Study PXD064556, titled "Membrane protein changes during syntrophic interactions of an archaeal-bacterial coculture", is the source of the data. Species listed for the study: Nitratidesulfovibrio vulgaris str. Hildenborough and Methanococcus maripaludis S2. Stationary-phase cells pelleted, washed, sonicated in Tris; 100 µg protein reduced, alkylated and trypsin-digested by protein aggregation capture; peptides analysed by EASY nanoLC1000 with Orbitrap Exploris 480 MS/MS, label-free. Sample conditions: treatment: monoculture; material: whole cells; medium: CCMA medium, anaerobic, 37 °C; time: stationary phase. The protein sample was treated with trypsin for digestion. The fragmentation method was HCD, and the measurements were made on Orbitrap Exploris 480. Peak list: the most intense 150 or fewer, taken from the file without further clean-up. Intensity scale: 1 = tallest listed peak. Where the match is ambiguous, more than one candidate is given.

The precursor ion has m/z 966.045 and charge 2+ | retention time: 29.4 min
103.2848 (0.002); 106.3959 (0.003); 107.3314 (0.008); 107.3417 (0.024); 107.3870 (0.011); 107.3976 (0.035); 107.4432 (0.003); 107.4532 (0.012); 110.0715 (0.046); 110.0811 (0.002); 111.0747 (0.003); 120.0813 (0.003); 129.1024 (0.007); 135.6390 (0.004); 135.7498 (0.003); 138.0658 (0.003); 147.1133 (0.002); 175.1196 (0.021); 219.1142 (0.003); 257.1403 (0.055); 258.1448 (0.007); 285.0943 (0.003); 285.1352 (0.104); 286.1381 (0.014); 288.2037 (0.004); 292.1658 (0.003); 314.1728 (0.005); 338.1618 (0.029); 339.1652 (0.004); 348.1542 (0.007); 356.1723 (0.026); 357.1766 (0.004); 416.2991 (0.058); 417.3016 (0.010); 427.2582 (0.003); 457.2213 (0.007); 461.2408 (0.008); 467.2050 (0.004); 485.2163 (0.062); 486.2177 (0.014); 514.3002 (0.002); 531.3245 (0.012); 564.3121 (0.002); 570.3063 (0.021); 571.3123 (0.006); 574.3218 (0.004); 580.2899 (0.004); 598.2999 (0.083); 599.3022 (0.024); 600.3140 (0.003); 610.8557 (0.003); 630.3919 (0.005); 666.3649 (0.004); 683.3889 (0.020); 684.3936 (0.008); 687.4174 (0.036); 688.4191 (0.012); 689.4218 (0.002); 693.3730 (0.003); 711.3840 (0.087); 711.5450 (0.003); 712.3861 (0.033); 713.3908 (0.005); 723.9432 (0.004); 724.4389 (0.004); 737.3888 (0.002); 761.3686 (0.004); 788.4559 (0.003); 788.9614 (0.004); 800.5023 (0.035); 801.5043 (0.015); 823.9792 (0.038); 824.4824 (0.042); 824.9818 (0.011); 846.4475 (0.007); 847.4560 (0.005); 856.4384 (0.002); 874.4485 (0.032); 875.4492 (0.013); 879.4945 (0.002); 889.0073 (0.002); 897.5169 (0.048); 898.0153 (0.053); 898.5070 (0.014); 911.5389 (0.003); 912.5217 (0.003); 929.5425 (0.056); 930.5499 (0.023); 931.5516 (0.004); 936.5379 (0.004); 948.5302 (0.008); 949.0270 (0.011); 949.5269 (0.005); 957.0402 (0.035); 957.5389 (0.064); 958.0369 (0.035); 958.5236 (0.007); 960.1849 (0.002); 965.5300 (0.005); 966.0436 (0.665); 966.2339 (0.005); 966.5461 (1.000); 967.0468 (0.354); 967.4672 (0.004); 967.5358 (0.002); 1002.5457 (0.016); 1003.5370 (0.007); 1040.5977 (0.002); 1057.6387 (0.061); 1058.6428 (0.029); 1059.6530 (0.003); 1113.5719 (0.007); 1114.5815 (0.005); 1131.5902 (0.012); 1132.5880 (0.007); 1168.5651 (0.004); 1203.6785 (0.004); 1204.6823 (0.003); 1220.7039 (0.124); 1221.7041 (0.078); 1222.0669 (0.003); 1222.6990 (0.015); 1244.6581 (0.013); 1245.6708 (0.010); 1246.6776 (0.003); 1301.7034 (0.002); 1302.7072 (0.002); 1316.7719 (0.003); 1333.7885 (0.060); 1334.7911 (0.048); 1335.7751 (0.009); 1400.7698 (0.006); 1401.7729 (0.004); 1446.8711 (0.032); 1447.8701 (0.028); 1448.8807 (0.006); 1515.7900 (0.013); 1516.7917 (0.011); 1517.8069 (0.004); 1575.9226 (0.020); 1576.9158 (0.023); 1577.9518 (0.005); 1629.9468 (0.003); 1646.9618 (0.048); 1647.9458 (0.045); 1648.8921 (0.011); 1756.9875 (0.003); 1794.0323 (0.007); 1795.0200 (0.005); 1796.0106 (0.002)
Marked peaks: y1 175.1196, y2 288.2037, y3 416.2991, y4 531.3245, y5 630.3919, y6 687.4174, y7 800.5023, y8 929.5425, y9 1057.6387, y10 1220.7039, y10 2+ 610.8557, y11 1333.7885, y12 1446.8711, y12 2+ 723.9432, y13 1575.9226, y13 2+ 788.4559, y14 1646.9618, y14 2+ 823.9792, y15 1794.0323, y15 2+ 897.5169, b2 285.1352, b3 356.1723, b4 485.2163, b5 598.2999, b6 711.3840, b7 874.4485, b8 1002.5457, b9 1131.5902, b11 1301.7034, b12 1400.7698, b13 1515.7900, y4-NH3 514.3002, y8-H2O 911.5389, y8-NH3 912.5217, y10-NH3 1203.6785, y11-NH3 1316.7719, y15-NH3 2+ 889.0073, b3-H2O 338.1618, b4-H2O 467.2050, b5-H2O 580.2899, b6-H2O 693.3730, b7-H2O 856.4384, b9-H2O 1113.5719, a2 257.1403, a4 457.2213, a5 570.3063, a6 683.3889, precursor-H2O 2+ 957.0402, precursor-NH3 2+ 957.5389, precursor 2+ 966.0436, internal FA 219.1142, internal KE 258.1448, internal YK 292.1658, internal AEL 314.1728, internal FAE 348.1542, internal AELI 427.2582, internal FAEL 461.2408, imm. H 110.0715, imm. F 120.0813, imm. H M+1 111.0747, b2 M+1 286.1381, b3-H2O M+1 339.1652, b3 M+1 357.1766, y3 M+1 417.3016, b4 M+1 486.2177, a5 M+1 571.3123, b5 M+1 599.3022, a6 M+1 684.3936, y6 M+1 688.4191, y6 M+2 689.4218, b6 M+1 712.3861, b6 M+2 713.3908, y12 2+ M+1 724.4389, y13 2+ M+1 788.9614, y7 M+1 801.5043, y14 2+ M+1 824.4824, y14 2+ M+2 824.9818, b7 M+1 875.4492, y15 2+ M+1 898.0153, y8 M+1 930.5499, y8 M+2 931.5516, precursor-NH3 2+ M+1 958.0369, precursor 2+ M+1 966.5461, precursor 2+ M+2 967.0468, y9 M+1 1058.6428, y9 M+2 1059.6530, b9-H2O M+1 1114.5815, b9 M+1 1132.5880, y10-NH3 M+1 1204.6823, y10 M+1 1221.7041, y10 M+2 1222.6990, b11 M+1 1302.7072, y11 M+1 1334.7911, b12 M+1 1401.7729, y12 M+1 1447.8701, y12 M+2 1448.8807, b13 M+1 1516.7917, b13 M+2 1517.8069, y13 M+1 1576.9158
Ranked matches: {"HFAELIYKEIGVDKIR": 0.99}
Monoisotopic mass: 1930.0676 Da; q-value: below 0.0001; Protein: H(2)/formate:CoB-CoM heterodisulfide,ferredoxin reductase subunit B2 (hdrB2, Q6LYD8); Location: 121-136; Organism: Methanococcus maripaludis; Precursor neutral mass: 1930.075 Da